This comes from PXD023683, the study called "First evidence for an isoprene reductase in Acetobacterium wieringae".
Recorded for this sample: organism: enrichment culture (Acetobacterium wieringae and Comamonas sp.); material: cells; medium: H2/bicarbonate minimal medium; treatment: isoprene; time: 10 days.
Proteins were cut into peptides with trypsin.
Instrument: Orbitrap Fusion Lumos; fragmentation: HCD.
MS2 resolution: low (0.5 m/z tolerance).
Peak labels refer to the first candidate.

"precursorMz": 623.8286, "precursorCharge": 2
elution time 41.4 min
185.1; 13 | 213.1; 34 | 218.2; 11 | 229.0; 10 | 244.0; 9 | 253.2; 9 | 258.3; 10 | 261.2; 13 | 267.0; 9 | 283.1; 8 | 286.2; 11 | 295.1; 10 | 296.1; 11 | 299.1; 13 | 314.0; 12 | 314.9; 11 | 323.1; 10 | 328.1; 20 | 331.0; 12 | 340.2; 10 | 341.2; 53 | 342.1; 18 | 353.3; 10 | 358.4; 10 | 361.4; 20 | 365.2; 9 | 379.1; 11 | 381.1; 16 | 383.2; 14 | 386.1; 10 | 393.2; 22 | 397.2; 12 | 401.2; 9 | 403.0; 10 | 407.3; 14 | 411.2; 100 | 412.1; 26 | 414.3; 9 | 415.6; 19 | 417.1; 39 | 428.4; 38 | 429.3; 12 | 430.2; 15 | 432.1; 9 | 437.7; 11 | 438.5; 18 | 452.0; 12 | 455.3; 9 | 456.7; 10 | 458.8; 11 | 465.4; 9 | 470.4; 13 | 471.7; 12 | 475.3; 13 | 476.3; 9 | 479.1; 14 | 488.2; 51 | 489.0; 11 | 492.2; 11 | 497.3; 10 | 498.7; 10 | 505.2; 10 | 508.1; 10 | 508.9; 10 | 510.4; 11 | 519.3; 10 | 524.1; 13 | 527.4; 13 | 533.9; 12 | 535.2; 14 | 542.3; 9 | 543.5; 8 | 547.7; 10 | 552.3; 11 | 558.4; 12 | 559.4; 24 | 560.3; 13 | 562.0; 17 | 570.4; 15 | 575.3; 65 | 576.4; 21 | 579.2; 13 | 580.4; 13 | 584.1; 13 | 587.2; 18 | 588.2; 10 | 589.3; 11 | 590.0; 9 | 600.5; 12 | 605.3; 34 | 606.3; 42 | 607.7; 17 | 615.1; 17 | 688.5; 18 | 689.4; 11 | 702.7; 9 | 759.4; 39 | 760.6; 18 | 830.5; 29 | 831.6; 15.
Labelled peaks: y2 (218.2) | y4 (428.4) | y5 (575.3) | y6 (688.5) | y7 (759.4) | y8 (830.5) | b3 (286.2) | b4 (417.1) | b5 (488.2) | prec-H2O 2+ (615.1) | y4 13C (429.3) | b5 13C (489.0) | y5 13C (576.4) | y7 13C (760.6) | y8 13C (831.6)
Best hit: [Gln->pyro-Glu]-QSSMAAIFPIAK 0.99
PTMs: cyclisation to pyroglutamate on the N-terminus; Molecular formula: C57H91N13O16S; Theoretical neutral mass: 1245.6427 Da; Error: -0.1 ppm; Cleavages seen: 7 of 11; Order not shown by the fragments: Q1-S3, P9-I10, A11-K12